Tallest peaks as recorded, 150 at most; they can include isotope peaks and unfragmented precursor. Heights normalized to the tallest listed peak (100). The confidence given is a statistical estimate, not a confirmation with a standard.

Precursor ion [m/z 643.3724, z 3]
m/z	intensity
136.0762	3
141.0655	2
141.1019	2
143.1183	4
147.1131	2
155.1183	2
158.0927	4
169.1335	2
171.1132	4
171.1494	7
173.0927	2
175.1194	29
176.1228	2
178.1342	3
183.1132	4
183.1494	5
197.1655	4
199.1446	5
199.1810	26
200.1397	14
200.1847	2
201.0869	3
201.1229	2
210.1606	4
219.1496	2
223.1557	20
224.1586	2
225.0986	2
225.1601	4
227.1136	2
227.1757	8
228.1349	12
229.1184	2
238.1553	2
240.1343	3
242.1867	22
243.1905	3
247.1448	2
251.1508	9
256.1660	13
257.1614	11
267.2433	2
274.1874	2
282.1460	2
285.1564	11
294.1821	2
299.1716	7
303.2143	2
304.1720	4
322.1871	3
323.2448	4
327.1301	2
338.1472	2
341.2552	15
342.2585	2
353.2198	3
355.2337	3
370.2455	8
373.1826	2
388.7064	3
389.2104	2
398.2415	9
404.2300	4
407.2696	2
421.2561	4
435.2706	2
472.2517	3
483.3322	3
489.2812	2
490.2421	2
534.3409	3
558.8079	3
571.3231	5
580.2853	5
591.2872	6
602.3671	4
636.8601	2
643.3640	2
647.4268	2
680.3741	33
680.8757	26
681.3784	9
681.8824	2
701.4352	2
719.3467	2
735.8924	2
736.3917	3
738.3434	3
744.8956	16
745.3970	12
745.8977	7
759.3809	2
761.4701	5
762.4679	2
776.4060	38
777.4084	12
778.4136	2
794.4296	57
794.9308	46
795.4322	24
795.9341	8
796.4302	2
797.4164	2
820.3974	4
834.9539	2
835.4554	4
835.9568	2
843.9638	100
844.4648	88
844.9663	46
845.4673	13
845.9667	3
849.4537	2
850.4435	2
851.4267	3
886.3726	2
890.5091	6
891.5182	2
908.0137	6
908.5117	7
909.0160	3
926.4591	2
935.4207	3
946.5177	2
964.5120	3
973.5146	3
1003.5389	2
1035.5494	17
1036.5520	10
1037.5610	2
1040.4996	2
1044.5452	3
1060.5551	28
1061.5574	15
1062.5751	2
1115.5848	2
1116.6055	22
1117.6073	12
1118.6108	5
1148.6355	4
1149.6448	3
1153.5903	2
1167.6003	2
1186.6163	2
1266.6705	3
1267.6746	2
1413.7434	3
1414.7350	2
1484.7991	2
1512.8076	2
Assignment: LKVVESRPEENLLFVR, probability 0.99
Formula: C87H146N24O25
Precursor error: +3.3 ppm
Matched intensity: 64%
Backbone bonds with an ion: 14 of 15
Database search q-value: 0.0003
Observed mass: 1927.095 Da
Labelled peaks:
158.09 y(1)-NH3
171.15 VV-CO internal
175.12 y(1)
176.12 y(1) iso1
199.14 VV internal
200.14 NL-CO internal
201.12 VE-CO internal
219.15 FV-CO internal
225.16 b(2)-NH3
228.13 NL internal
229.12 VE internal
242.19 b(2)
243.19 b(2) iso1
247.14 FV internal
257.16 y(2)-NH3
274.19 y(2)
323.24 b(3)-H2O
341.26 b(3)
342.26 b(3) iso1
373.18 ESR internal
398.24 b(7)-NH3 2+
404.23 y(3)-NH3
421.26 y(3)
472.25 VESR internal
534.34 y(4)
558.81 y(9) 2+
636.86 y(10) 2+
647.43 y(5)
680.37 y(11) 2+
680.88 y(11) 2+ iso1
681.38 y(11) 2+ iso2
681.88 y(11) 2+ iso3
735.89 y(12)-H2O 2+
736.39 y(12)-H2O 2+ iso1
744.90 y(12) 2+
745.40 y(12) 2+ iso1
745.90 y(12) 2+ iso2
761.47 y(6)
762.47 y(6) iso1
794.43 y(13) 2+
794.93 y(13) 2+ iso1
795.43 y(13) 2+ iso2
795.93 y(13) 2+ iso3
834.95 y(14)-H2O 2+
835.46 y(14)-NH3 2+
835.96 y(14)-NH3 2+ iso1
843.96 y(14) 2+
844.46 y(14) 2+ iso1
844.97 y(14) 2+ iso2
845.47 y(14) 2+ iso3
890.51 y(7)
891.52 y(7) iso1
908.01 y(15) 2+
908.51 y(15) 2+ iso1
909.02 y(15) 2+ iso2
1116.61 y(9)
1117.61 y(9) iso1
1118.61 y(9) iso2
Apparently also in the isolation window: IIGGGLPVGAYGGR, 2+, precursor 643.87. Ions: b(2) 227.18, y(6) 580.29, y(8) 776.41, y(10) 946.52, y(11) 1003.54, y(12) 1060.56

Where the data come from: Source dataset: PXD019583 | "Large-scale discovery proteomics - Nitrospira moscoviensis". The sample derives from Nitrospira moscoviensis. Conditions of this sample: strain: M-1; genome: NZ_CP011801.1; material: cells; medium: NOB mineral salts medium with nitrite; setting: membrane bioreactor, steady state; extract: membrane protein fraction (DDM solubilised). enzyme=trypsin. Run on Q Exactive.